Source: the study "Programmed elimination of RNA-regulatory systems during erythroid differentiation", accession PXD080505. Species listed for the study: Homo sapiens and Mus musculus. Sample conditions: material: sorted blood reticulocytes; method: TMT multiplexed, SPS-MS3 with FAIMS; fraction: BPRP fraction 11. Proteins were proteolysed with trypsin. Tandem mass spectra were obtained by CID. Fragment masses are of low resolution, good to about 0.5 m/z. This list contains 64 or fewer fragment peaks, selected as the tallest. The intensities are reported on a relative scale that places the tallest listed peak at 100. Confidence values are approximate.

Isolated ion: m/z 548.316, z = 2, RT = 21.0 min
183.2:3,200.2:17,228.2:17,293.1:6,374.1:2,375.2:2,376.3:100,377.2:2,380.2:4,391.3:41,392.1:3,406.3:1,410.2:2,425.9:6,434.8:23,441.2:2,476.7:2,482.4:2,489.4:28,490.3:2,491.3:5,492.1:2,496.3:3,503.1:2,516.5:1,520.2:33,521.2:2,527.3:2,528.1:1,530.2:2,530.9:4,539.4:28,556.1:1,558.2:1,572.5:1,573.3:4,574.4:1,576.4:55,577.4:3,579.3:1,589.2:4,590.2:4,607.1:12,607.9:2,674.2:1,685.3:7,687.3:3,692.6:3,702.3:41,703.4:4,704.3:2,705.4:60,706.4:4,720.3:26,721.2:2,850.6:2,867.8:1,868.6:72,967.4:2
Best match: NLYESIK(+229.16)
Confidence: very high, 99%
PTMs: a TMT 6/10/11-plex tag on K7
Formula: C47[13C]4H83N10[15N]O15
Calculated mass: 1094.6175 Da
Bond coverage: 6 of 6
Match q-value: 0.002
Observed mass: 1094.617 Da
Annotation: y1 376.3, y5 868.6, y4 705.4, y3 576.4, b3 391.3, b6-H2O 702.3, b4 520.2, y2 489.4, p-H2O++ 539.4, b6 720.3, y5++ 434.8, a2 200.2, b2 228.2, b5 607.1, y6++ 491.3, y4 iso1 706.4, b5-H2O 589.2, y3 iso1 577.4, b3 iso1 392.1, b4 iso1 521.2, b4-NH3 503.1, y1 iso1 377.2, y2 iso1 490.3, b6 iso1 721.2